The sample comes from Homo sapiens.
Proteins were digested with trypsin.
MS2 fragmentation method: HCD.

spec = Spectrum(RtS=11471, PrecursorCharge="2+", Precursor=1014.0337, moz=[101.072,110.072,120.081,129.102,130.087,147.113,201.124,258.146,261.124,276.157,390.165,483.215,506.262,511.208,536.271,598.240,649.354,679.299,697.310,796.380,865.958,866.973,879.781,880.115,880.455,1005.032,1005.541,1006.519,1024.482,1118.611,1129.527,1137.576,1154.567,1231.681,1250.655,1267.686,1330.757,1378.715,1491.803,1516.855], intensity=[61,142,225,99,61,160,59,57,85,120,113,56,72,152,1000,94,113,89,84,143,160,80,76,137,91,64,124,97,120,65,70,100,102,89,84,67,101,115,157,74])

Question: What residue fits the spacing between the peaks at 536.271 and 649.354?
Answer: The match is leucine or isoleucine (L/I): gap 113.083, residue mass 113.084.

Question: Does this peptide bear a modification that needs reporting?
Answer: No, there is none to report.

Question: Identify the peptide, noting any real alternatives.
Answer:
1. NMGAHSVVLDLLQIPYEK [high]

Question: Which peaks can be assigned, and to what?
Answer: y4 (536.271), y1 (147.113), b14 (1491.803), b5 (511.208), b8 (796.380), imm(H) (110.072), p-H2O 2+ isotope (1005.541), b10 (1024.482), y2 (276.157), b13 (1378.715), y5 (649.354), int. PYE (390.165), y11 (1330.757), b11 (1137.576), y1-H2O (129.102), b6 (598.240), b7-H2O (679.299), y10 (1231.681), int. PY (261.124), b12 (1250.655), b7 (697.310), y13 (1516.855), y9 (1118.611), p-H2O 2+ (1005.032), y1-NH3 (130.087), imm(Q) (101.072), y2-H2O (258.146), a5 (483.215)